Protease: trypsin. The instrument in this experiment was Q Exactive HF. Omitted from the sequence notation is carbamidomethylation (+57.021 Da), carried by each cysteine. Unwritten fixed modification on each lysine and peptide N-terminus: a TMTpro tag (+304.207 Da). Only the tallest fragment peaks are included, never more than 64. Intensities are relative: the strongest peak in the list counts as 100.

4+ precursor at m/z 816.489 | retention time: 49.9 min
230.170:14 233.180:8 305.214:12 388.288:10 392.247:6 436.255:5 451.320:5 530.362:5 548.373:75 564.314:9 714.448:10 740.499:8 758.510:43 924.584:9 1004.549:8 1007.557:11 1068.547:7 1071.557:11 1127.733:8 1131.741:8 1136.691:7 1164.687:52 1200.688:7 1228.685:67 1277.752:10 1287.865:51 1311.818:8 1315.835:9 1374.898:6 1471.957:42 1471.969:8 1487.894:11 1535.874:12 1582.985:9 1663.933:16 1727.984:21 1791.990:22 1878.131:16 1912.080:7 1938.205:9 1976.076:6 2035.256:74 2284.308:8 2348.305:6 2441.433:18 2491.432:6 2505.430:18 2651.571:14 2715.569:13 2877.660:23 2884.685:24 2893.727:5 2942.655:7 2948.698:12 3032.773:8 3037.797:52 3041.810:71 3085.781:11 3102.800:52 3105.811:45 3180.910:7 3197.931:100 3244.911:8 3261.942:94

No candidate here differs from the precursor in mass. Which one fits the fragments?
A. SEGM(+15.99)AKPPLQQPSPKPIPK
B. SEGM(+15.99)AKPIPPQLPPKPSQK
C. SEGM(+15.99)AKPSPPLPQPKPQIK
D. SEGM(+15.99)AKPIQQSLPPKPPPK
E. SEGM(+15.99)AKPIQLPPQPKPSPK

Selected: A, SEGM(+15.99)AKPPLQQPSPKPIPK. b and y ions that find a matching peak: 16 for A, 6 for B, 5 for C, 7 for D and 7 for E.

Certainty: 0.99
Ions assigned: 305.214 whole tag | 392.247 b1 | 436.255 internal PPLQ | 451.320 y1 | 530.362 y2-H2O | 548.373 y2 | 564.314 internal PPLQQ | 714.448 internal PSPK | 740.499 y4-H2O | 758.510 y4 | 924.584 internal PSPKPI | 1164.687 b6-CH4SO | 1200.688 a6 | 1228.685 b6 | 1287.865 y6 | 1374.898 y7 | 1471.957 y8 | 1535.874 b9 | 1582.985 y9-NH3 | 1663.933 b10 | 1727.984 b11-CH4SO | 1791.990 b11 | 1912.080 b13-CH4SO | 1938.205 y12 | 1976.076 b13 | 2035.256 y13 | 2441.433 b15-CH4SO | 2505.430 b15 | 2651.571 b17-CH4SO | 2715.569 b17